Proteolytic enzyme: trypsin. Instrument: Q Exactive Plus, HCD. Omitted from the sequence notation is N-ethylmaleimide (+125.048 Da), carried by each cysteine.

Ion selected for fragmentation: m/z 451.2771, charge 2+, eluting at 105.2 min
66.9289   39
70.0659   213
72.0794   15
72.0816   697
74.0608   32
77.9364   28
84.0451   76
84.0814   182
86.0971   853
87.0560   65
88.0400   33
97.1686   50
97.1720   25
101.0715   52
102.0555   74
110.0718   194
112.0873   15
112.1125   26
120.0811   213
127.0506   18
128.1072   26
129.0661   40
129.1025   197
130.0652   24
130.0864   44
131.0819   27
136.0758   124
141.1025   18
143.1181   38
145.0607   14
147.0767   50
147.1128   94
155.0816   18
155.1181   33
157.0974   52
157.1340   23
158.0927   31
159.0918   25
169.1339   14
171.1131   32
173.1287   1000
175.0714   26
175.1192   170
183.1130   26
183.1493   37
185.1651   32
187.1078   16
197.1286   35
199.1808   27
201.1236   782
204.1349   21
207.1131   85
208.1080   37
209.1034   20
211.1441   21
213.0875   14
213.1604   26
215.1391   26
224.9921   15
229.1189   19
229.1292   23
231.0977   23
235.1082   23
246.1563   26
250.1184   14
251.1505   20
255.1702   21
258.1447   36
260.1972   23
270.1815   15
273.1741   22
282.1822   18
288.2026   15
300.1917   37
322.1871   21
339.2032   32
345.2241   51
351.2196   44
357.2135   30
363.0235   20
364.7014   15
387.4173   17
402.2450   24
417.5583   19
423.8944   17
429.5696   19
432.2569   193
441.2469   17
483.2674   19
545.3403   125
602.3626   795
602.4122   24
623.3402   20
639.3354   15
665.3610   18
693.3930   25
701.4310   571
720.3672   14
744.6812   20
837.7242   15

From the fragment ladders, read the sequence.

The precursor at m/z 451.2771 with charge 2+ has a neutral mass of 900.540 Da.

The y ladder begins at 19.018 (water plus a proton) and is read from the C-terminus:
y1 175.1192: +156.1014 = R
y2 246.1563: +71.0371 = A
y3 345.2241: +99.0678 = V
y4 432.2569: +87.0328 = S
y5 545.3403: +113.0834 = L/I
y6 602.3626: +57.0223 = G
y7 701.4310: +99.0684 = V
From: last y ion; to: whole peptide (MH+); difference: 200.12 = possibly L/I + S, or T + V (order not shown)

b series, N-terminal end first, starting from the mass of a proton (1.007):
b2 201.1236: +200.1163 = possibly L/I + S, or T + V (order not shown)
b3 300.1917: +99.0681 = V
b4 357.2135: +57.0218 = G

Sequence with mass gaps: [gap 200.1163]VGLSVAR. L stands for leucine or isoleucine, which have the same mass.

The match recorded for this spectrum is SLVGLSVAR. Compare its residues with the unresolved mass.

The gap of 200.1163 is SL, calculated 200.116.
Whole peptide: calculated 900.539 Da, measured 900.540.

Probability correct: 99%
Ions assigned: 72.0816: imm V; 86.0971: imm L/I; 112.0873: imm R-NH3; 129.1025: int(VG-CO); 143.1181: int(GL-CO); 157.0974: int(VG); 158.0927: y1-NH3; 171.1131: int(GL); 173.1287: a2; 175.1192: y1; 183.1130: b2-H2O; 185.1651: int(LV-CO); 187.1078: int(SV); 201.1236: b2; 213.1604: int(LV); 229.1292: y2-NH3; 246.1563: y2; 258.1447: int(GLS); 270.1815: int(LVG); 273.1741: y5++; 282.1822: b3-H2O; 300.1917: b3; 339.2032: b4-H2O; 345.2241: y3; 351.2196: y7++; 357.2135: b4; 432.2569: y4; 545.3403: y5; 602.3626: y6; 701.4310: y7